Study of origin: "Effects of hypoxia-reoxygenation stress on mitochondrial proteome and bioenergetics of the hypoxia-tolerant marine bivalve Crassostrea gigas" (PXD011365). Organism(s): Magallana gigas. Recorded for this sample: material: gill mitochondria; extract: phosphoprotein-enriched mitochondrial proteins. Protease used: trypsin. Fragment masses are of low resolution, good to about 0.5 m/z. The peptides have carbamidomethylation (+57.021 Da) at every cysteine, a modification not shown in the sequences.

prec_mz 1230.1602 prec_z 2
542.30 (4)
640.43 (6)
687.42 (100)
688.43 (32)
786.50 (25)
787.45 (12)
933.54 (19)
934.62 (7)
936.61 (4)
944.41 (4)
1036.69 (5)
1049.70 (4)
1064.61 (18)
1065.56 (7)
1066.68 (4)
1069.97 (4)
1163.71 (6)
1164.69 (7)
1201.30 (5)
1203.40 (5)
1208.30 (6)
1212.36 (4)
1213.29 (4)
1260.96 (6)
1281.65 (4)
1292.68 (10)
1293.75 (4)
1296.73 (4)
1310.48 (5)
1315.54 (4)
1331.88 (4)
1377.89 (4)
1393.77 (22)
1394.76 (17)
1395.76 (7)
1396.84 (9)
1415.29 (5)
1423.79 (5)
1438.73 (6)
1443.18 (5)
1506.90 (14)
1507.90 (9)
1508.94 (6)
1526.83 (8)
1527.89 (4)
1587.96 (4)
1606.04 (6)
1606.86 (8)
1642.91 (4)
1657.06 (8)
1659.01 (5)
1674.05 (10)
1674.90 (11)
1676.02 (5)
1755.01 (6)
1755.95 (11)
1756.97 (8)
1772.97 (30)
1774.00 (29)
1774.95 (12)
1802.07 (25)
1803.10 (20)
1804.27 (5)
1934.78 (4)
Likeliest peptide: ELVANMPVVLTEVMFVPSSALGR (0.90)
Chemical formula: C110H183N27O32S2 | Monoisotopic mass: 2458.2964 Da | Intensity explained: 76% | Backbone bonds with an ion: 10 of 22 | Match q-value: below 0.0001 | Protein: Tudor and KH domain-containing protein (CGI_10007717, K1PLM8) | Location: 118-140 | Species: Magallana gigas | Precursor neutral mass: 2458.306 Da
Peaks accounted for:
687.42	y7
688.43	y7 M+1
1772.97	b16
1774.00	b16 M+1
786.50	y8
1802.07	y17
1393.77	y13
1803.10	y17 M+1
933.54	y9
1064.61	y10
1394.76	y13 M+1
1506.90	y14
787.45	y8 M+1
1755.95	b16-NH3
1674.90	b15 M+1
1674.05	b15
1292.68	y12
1507.90	y14 M+1
1526.83	b14
1756.97	b16-NH3 M+1
934.62	y9 M+1
1065.56	y10 M+1
1395.76	b13
1606.04	y15
1755.01	b16-H2O
1163.71	y11
640.43	b6-H2O
1066.68	b10
1377.89	b13-H2O
936.61	b9-NH3
1587.96	y15-H2O
1527.89	b14 M+1
1293.75	y12 M+1
1296.73	b12
1049.70	b10-NH3